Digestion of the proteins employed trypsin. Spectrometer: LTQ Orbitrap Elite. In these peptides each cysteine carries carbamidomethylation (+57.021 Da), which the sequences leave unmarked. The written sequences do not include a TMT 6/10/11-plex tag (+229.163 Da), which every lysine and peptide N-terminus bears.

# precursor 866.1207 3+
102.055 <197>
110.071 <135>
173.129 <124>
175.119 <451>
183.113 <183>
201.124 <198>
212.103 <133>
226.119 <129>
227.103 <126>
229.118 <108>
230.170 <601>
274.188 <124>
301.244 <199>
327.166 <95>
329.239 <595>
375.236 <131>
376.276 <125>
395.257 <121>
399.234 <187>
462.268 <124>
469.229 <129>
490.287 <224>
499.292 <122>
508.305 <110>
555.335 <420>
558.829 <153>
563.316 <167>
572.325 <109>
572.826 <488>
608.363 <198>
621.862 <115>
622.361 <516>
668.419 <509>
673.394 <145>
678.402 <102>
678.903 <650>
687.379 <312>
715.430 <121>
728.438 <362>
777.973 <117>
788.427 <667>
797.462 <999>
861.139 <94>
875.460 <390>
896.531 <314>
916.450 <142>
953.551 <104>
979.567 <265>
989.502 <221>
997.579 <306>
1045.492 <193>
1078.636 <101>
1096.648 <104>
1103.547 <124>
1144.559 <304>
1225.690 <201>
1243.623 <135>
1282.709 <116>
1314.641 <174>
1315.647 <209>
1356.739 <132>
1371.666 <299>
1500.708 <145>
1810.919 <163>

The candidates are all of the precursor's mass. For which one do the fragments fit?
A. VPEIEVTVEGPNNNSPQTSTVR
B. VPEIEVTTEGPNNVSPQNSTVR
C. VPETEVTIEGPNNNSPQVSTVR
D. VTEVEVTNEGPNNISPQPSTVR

Candidate A. Matching the b and y ions to the spectrum gives 21 for A, 10 for B, 7 for C and 6 for D.

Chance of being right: 99%
Explained peaks: b_5 (797.462); y_7 (788.427); tag ion (230.170); b_1 (329.239); b_4 (668.419); y_1 (175.119); b_3 (555.335); y_8 (875.460); b_6 (896.531); b_7 (997.579); y_13 (1371.666); b_7-H2O (979.567); y_9 (989.502); y_12 M+1 (1315.647); b_9 (1225.690); a_1 (301.244); VT internal (201.124); imm(E) (102.055); VT-H2O internal (183.113); y_12 (1314.641); y_5 (563.316); y_14 (1500.708); PN internal (212.103); y_3 (375.236); PQ internal (226.119); PEIE internal (469.229); PE internal (227.103); y_10 (1103.547); y_4 (462.268); VT-CO internal (173.129); y_2 (274.188); b_10 (1282.709); EV internal (229.118); b_8 (1096.648); b_8-H2O (1078.636); PQT internal (327.166)